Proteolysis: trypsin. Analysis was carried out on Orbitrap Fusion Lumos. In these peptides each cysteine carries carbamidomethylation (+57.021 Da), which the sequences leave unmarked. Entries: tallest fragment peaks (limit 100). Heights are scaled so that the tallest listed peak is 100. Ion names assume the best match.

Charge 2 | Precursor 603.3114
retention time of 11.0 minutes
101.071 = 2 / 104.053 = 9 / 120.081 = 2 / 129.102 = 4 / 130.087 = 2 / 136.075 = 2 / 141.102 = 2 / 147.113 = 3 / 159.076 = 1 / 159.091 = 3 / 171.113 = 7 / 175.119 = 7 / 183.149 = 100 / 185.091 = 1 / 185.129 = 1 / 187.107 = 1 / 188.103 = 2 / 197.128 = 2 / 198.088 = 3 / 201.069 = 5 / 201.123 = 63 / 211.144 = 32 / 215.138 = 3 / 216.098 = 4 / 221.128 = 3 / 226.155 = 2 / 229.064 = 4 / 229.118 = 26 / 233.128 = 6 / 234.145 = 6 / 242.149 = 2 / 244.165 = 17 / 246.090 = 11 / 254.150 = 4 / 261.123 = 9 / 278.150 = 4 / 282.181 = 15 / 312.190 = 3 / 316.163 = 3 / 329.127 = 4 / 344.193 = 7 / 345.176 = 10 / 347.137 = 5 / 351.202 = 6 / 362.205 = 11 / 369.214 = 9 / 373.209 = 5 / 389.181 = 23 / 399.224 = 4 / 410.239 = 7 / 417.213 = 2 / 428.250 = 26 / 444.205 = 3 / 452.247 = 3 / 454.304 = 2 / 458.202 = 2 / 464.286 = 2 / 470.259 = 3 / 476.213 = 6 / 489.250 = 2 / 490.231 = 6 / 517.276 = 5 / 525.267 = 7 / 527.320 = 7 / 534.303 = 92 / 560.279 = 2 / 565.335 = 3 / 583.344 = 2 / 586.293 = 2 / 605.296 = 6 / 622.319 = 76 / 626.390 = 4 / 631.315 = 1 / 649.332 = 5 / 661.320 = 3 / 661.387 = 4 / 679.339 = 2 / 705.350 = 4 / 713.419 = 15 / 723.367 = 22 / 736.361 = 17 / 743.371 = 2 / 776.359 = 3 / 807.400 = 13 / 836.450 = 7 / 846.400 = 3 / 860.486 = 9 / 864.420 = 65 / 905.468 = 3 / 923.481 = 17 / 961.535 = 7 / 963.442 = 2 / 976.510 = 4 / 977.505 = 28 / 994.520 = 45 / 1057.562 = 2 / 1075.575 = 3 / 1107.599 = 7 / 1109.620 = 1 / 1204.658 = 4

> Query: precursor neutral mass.
The calculation (m/z − 1.00728) × 2 returns 1204.608 Da.

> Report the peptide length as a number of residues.
Residues: 11.

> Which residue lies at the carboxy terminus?
That is arginine (R).

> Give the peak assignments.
{"136.08": "immonium Y", "175.12": "y1", "198.09": "GAS-H2O internal", "201.12": "a2", "216.10": "GAS internal", "229.12": "b2", "242.15": "LGA internal", "316.16": "y5-H2O 2+", "399.22": "b4", "452.25": "b5-H2O", "470.26": "b5", "489.25": "y9 2+", "517.28": "y4-NH3", "534.30": "y4", "631.32": "y5-H2O", "649.33": "y5", "736.36": "y6", "807.40": "y7", "864.42": "y8", "977.51": "y9"}

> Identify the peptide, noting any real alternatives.
DILGASDPYVR (very high, 99%)

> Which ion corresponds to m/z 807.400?
At m/z 807.400: y7, corresponding to the last 7 residues (ASDPYVR), charge 1+.

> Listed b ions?
b2, b4 and b5.

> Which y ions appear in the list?
y1, y4, y5, y6, y7, y8 and y9.

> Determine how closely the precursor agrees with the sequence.
Error -0.5 ppm vs. calculated m/z 603.3117.